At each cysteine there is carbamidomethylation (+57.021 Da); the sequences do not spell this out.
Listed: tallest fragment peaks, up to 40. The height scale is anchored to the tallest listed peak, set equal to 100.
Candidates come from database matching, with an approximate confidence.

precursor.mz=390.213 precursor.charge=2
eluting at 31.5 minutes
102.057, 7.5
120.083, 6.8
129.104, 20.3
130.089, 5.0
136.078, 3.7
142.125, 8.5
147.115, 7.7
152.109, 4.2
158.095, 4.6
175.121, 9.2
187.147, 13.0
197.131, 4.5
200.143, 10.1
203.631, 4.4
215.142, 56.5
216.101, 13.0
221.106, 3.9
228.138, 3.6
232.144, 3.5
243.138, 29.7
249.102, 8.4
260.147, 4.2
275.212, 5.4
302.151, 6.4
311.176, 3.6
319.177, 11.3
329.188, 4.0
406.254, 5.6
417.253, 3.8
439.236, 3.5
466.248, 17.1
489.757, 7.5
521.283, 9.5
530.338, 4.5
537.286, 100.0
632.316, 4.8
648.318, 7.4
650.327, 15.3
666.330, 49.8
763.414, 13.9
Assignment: IEAFSGR
Probability correct: 99%
Not ruled out: n/a
PTMs: none | Elemental formula: C34H54N10O11 | Intensity explained: 61% | Bonds covered: 6 of 6 | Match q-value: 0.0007 | Order not fixed by the main ion series: none
Fragment matches: {"imm. E": 102.057, "imm. F": 120.083, "y1-NH3": 158.095, "y1": 175.121, "a2": 215.142, "y2": 232.144, "b2": 243.138, "y3-NH3": 302.151, "y3": 319.177, "y4": 466.248, "y5": 537.286, "y6-H2O": 648.318, "y6": 666.330}

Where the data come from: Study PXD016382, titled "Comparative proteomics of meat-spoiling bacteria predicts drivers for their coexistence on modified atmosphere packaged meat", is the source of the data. Recorded for this sample: material: bacterial cells; medium: meat simulation medium; time: exponential growth phase. Proteins were cut into peptides with trypsin. How were the spectra acquired? On Q Exactive HF-X, using HCD.